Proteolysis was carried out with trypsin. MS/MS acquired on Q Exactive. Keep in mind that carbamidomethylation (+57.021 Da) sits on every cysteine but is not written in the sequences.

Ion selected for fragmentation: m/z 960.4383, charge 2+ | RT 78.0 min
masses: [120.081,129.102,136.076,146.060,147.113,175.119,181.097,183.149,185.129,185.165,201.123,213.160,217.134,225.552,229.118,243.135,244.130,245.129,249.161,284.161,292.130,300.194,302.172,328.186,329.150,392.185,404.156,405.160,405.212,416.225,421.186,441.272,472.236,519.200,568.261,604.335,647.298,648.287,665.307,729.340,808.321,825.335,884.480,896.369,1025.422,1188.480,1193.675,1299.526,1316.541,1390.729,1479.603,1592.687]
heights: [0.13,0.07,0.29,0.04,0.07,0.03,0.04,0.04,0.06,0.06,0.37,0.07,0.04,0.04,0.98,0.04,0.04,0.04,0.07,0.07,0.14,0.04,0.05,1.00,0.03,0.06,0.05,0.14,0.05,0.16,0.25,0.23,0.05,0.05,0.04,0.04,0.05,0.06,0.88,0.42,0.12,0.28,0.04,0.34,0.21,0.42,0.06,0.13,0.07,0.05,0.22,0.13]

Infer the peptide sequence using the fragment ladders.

The precursor has m/z 960.4383 and charge 2+, which gives a neutral mass of 1918.862 Da.

For the y series, read from the C-terminus and start from water plus a proton (19.018):
y1 147.113: +128.095 = K
y3 421.186: +274.073 = a gap, perhaps C(+57.02) + N
y5 665.307: +244.121 = a gap, perhaps F + P, or L/I + M
y6 825.335: +160.028 = C(+57.02)
y7 896.369: +71.034 = A
y8 1025.422: +129.053 = E
y9 1188.480: +163.058 = Y
y10 1316.541: +128.061 = Q
y11 1479.603: +163.062 = Y
y12 1592.687: +113.084 = L/I
What is left from the last y ion to MH+: 327.18 = a gap, left open

b series, N-terminal residue first, counted from a proton (1.007):
b2 229.118: +228.111 = a gap, perhaps D + L/I, or E + V, or M + P
b3 328.186: +99.068 = V
b4 441.272: +113.086 = L/I
b5 604.335: +163.063 = Y

Partial sequence: [228.111]VLYQYEAC[244.121][274.073]K. I and L are not distinguished.

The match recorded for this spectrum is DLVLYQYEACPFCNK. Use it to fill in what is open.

The gap of 228.111 is DL, calculated 228.111.
The gap of 244.121 is PF, calculated 244.121.
The gap of 274.073 is C[+57.0215]N, calculated 274.074.
Its calculated mass is 1918.859 Da, and the precursor gives 1918.862.

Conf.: 99%
Interpreted peaks:
120.081 immonium F
129.102 y1-18
136.076 immonium Y
147.113 y1
185.165 int LV-28
201.123 a2
213.160 int LV
217.134 int PF-28
229.118 b2
244.130 y2-17
245.129 int PF
292.130 int YQ
300.194 a3
328.186 b3
404.156 y3-17
405.160 int CPF
405.212 int LYQ
421.186 y3
441.272 b4
519.200 int PFCN
604.335 b5
648.287 y5-17
665.307 y5
825.335 y6
896.369 y7
1025.422 y8
1188.480 y9
1316.541 y10
1479.603 y11
1592.687 y12